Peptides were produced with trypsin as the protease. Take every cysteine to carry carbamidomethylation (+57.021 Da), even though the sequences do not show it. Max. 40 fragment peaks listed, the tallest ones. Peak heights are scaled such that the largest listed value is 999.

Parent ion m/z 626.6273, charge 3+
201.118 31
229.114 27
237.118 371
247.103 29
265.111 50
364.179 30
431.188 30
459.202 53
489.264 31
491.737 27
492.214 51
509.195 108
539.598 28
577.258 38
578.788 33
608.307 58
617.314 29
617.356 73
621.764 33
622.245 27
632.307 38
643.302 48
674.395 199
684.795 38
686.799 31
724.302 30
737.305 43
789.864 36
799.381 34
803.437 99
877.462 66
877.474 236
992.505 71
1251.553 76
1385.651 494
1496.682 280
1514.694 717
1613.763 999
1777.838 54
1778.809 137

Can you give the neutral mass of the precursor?
1876.860 Da = 3 × (m/z − 1.00728).

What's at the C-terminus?
That is lysine (K).

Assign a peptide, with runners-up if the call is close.
TYVETEYDPYKNEVK
Estimated confidence: very high, 99%

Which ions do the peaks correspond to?
247.103 [b2-H2O], 489.264 [y4], 617.356 [y5], 686.799 [b11-NH3++], 877.474 [y7], 992.505 [y8], 1385.651 [y11], 1496.682 [y12-H2O], 1514.694 [y12], 1613.763 [y13]

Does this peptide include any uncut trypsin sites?
Cleavage was missed after K11, for a total of 1.

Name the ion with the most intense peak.
The signal at m/z 1613.763 corresponds to y13, namely the last 13 residues (VETEYDPYKNEVK), charge 1+.

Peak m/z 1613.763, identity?
m/z 1613.763: y13, the last 13 residues (VETEYDPYKNEVK), charge 1+.

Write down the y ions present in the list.
y4, y5, y7, y8, y11, y12 and y13.